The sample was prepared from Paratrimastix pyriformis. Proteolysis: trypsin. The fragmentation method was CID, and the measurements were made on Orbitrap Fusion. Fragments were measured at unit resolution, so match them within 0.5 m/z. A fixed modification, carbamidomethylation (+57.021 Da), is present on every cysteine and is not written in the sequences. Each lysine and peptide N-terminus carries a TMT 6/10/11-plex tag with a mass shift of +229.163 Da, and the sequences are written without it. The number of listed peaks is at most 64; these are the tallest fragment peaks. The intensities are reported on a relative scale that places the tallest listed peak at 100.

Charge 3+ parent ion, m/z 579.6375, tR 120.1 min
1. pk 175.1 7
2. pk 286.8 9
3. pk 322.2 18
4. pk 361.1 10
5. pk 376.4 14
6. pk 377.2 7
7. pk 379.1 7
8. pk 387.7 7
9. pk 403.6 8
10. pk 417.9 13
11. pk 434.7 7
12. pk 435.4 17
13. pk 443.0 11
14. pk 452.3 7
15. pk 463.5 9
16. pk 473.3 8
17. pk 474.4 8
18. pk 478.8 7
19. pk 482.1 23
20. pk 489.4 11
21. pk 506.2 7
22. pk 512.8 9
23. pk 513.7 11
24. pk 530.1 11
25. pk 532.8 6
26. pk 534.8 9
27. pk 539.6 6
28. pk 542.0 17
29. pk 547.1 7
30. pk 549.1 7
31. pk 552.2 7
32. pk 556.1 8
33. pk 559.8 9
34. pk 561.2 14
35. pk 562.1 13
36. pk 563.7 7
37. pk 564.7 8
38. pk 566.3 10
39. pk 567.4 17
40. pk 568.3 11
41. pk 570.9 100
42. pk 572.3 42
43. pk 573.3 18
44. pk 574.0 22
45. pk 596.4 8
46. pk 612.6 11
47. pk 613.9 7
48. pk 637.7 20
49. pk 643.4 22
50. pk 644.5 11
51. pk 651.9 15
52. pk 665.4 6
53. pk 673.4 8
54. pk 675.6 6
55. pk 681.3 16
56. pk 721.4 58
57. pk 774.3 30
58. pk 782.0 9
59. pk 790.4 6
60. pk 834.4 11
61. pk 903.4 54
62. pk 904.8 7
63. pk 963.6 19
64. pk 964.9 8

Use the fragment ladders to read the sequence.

Precursor m/z 579.6375, charge 3+, neutral mass 1735.891 Da.

The y-ion series, read from the C-terminus, with a start of 19.018 (water plus a proton):
y1 175.1: +156.1 = R
y2 322.2: +147.1 = F
y3 435.4: +113.2 = L/I
y4 572.3: +136.9 = H
y5 643.4: +71.1 = A
y6 774.3: +130.9 = M
y7 903.4: +129.1 = E
Remaining mass between the last y ion and MH+: 833.5 = an open gap

Series: b; read from: N-terminus; start: a proton (1.007):
b? 721.4: +720.4 = an open gap
b? 834.4: +113.0 = L/I
b? 963.6: +129.2 = E

Sequence with mass gaps: {720.4}LEMAHLFR. Any L could be I.

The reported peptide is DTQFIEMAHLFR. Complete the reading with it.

720.4: [+229.1629]-DTQF, 720.365 by calculation
Its calculated mass is 1735.892 Da, and the precursor gives 1735.891.

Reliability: almost certain, 99%
Ion assignments: y1 175.1, y2 322.2, y3 435.4, y4 572.3, y4 2+ 286.8, y5 643.4, y6 774.3, y6 2+ 387.7, y7 903.4, y7 2+ 452.3, b4 721.4, b5 834.4, b6 963.6, b9 2+ 651.9, b11 2+ 782.0, b6-H2O 2+ 473.3, y4 13C 573.3, y5 13C 644.5